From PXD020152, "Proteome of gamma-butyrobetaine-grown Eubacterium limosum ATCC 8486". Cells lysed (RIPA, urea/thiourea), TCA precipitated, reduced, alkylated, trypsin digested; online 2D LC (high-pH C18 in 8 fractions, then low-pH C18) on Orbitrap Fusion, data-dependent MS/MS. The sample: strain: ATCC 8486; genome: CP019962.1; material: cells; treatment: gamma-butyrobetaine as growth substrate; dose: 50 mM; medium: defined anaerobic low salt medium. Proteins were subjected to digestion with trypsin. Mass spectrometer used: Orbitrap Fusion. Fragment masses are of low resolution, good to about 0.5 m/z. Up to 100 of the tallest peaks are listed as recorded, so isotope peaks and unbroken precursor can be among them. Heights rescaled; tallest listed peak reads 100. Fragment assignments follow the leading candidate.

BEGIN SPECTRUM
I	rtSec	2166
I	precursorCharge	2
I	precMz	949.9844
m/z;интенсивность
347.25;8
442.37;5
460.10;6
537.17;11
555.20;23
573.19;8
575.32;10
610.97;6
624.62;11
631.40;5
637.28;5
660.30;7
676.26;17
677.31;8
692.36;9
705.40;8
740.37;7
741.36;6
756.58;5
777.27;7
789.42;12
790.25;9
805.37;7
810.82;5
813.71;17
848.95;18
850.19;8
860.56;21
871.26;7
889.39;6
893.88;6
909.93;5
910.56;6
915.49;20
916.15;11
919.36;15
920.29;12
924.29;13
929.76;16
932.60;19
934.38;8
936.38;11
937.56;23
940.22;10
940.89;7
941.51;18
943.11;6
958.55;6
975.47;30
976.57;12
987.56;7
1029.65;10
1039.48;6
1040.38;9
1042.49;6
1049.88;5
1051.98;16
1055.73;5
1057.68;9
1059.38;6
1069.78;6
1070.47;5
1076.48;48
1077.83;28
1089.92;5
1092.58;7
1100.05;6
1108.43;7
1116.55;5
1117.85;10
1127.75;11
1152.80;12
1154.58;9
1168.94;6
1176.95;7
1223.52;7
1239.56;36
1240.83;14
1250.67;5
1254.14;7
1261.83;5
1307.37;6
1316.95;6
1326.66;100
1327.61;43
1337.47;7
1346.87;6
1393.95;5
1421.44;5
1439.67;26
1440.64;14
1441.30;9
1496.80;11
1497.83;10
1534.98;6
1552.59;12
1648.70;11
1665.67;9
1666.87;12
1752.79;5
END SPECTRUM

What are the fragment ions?
y3 +ISK = 347.25 | y5 +DI = 575.32 | y6 +T = 676.26 | y7 +L = 789.42 | y8 +A = 860.56 | y9 +D = 975.47 | y10 +T = 1076.48 | y11 +Y = 1239.56 | y12 +S = 1326.66 | y13 +L = 1439.67 | y14 +G = 1496.80 | y16++ +AE = 848.95 | b5 = 460.10 | b6 +L = 573.19 | b7 +S = 660.30 | b9 +YT = 924.29 | b10 +D = 1039.48 | b12 +AL = 1223.52 | b15 +TDI = 1552.59 | b16 +I = 1665.67 | b17 +S = 1752.79 | y10-NH3 = 1059.38 | b6-H2O = 555.20 | b8-H2O = 805.37 | prec-H2O++ = 940.89 | y6 M+1 = 677.31 | y9 M+1 = 976.57 | y12 M+1 = 1327.61 | y13 M+1 = 1440.64 | y14 M+1 = 1497.83

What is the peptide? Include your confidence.
TTAEGLSYTDALTDIISK
How sure: 0.99